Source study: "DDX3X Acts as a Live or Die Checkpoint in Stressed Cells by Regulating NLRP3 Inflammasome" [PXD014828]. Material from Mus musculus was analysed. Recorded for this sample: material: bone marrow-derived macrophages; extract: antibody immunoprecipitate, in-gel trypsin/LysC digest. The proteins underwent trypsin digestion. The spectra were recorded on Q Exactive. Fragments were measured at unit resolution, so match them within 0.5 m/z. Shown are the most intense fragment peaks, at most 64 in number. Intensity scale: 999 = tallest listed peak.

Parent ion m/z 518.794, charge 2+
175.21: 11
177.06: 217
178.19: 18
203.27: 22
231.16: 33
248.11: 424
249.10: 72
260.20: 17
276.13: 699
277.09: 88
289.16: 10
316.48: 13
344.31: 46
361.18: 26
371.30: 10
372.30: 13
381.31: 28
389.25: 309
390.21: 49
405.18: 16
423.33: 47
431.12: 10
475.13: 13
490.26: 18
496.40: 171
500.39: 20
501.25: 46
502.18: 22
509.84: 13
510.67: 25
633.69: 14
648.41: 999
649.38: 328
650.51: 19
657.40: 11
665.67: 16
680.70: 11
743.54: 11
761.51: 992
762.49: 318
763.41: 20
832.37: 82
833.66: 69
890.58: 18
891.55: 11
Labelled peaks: y3 (423.33), y5 (648.41), y6 (761.51), y6++ (381.31), y7 (832.37), b2 (276.13), b3 (389.25), a1 (177.06), a2 (248.11), a3 (361.18), b3 iso1 (390.21), y5 iso1 (649.38), y6 iso1 (762.49)
Interpretation: (cam)-FALPQYLK
Confidence in the match: 0.80
Next best: something unlisted 0.20